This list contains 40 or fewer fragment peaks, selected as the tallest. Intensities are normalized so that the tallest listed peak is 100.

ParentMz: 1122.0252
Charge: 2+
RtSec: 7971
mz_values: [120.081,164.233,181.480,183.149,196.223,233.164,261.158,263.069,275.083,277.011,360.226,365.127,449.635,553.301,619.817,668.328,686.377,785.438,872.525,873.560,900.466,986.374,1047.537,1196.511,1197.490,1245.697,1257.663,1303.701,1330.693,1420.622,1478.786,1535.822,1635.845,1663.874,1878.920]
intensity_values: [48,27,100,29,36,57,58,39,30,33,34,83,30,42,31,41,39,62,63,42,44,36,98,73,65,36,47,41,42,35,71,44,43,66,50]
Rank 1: DKLDTLVDFPINDLDM[+15.9949]SEF (90%)
PTMs: oxidation on M16
Precursor mass error: +0.3 ppm
Bond coverage: 5 of 18
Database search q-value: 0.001
Organism: Homo sapiens
Measured neutral mass: 2242.036 Da
Specificity: one end was not made by the enzyme
Annotation: 986.374 [y8]; 1196.511 [y10]; 686.377 [b6]; 785.438 [b7]; 900.466 [b8]; 1047.537 [b9]; 1257.663 [b11]; 553.301 [internal PINDL]; 668.328 [internal PINDLD]; 120.081 [F immonium]

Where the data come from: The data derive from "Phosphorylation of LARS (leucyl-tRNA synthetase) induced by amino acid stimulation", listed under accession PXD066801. Sample source (organism): Homo sapiens. The sample: strain: HEK293T; material: cells; genotype: overexpression of FLAG-tagged LARS; extract: anti-FLAG affinity purification, in-gel digest of LARS band. The sample was digested using trypsin. Acquired on Orbitrap Eclipse.